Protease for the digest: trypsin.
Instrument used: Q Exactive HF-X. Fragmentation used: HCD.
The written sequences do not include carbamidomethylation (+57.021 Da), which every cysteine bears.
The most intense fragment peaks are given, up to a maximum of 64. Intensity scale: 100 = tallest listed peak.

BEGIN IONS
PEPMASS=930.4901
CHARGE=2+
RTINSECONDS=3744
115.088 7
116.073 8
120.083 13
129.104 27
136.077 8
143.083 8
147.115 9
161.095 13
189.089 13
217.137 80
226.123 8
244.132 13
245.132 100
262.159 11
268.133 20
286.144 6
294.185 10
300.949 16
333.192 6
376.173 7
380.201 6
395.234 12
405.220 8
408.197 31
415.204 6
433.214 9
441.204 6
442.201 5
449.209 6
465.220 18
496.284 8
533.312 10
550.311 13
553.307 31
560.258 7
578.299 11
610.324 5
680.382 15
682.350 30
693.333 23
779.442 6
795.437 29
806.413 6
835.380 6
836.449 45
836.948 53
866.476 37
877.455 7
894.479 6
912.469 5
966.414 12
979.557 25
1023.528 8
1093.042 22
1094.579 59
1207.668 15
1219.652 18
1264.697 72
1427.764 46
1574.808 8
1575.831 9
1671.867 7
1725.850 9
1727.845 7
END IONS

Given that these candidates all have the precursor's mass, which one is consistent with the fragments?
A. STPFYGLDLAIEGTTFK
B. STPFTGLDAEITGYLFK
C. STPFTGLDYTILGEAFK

Choose A, STPFYGLDLAIEGTTFK. b and y ion matches: 18 for A, 9 for B and 9 for C.

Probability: 0.99
Assignments: 120.083 [imm(F)], 129.104 [y1-18], 136.077 [imm(Y)], 147.115 [y1], 161.095 [a2], 189.089 [b2], 217.137 [internal PF-28], 245.132 [internal PF], 268.133 [b3-18], 286.144 [b3], 294.185 [y2], 395.234 [y3], 405.220 [a4], 408.197 [internal PFY], 415.204 [b4-18], 433.214 [b4], 449.209 [internal YGLD], 465.220 [internal PFYG], 496.284 [y4], 553.307 [y5], 682.350 [y6], 693.333 [internal PFYGLD], 795.437 [y7], 836.449 [y15^2+], 836.948 [y15^2+ 13C], 866.476 [y8], 979.557 [y9], 1094.579 [y10], 1207.668 [y11], 1264.697 [y12], 1427.764 [y13], 1671.867 [y15]